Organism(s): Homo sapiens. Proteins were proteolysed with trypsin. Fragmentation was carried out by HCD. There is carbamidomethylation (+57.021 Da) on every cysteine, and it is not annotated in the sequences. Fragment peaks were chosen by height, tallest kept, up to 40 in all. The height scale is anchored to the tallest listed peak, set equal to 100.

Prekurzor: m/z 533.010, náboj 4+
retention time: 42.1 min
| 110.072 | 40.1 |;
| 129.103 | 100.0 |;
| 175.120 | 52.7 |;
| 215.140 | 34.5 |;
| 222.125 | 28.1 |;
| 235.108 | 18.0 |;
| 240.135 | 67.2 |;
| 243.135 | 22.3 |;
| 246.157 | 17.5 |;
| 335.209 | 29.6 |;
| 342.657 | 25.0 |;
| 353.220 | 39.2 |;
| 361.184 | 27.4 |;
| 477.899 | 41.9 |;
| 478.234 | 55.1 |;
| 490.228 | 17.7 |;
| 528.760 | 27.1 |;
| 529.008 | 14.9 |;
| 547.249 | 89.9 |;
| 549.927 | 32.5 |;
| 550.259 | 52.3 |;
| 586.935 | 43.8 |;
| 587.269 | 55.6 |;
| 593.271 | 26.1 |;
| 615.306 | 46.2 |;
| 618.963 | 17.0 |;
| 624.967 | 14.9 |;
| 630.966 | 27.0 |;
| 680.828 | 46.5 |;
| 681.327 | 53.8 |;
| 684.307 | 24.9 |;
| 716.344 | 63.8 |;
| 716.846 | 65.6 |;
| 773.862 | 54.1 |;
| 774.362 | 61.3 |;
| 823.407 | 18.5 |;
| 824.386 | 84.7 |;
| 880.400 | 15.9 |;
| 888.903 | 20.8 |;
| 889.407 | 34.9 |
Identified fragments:
m/z 175.120: y1
m/z 361.184: y3
m/z 490.228: y4
m/z 547.249: y5
m/z 684.307: y6
m/z 342.657: y6++
m/z 615.306: y10++
m/z 680.828: y11++
m/z 716.344: y12++
m/z 477.899: y12+++
m/z 773.862: y13++
m/z 824.386: y14++
m/z 549.927: y14+++
m/z 888.903: y15++
m/z 240.135: b2
m/z 353.220: b3
m/z 880.400: y15-NH3++
m/z 222.125: b2-H2O
m/z 335.209: b3-H2O
m/z 528.760: prec-NH3++++
m/z 215.140: internal LE-CO
m/z 243.135: internal LE
m/z 110.072: imm. H
m/z 478.234: y12+++ isotope
m/z 529.008: prec-NH3++++ isotope
m/z 550.259: y14+++ isotope
m/z 681.327: y11++ isotope
m/z 716.846: y12++ isotope
m/z 774.362: y13++ isotope
m/z 889.407: y15++ isotope
Leading candidate: (pyro)-QKLETDAMFRLEHGEADR, probability 99%
Modified residues: cyclisation to pyroglutamate on the N-terminus | Intensity explained: 79% | Bond coverage: 12 of 17 | Species: Homo sapiens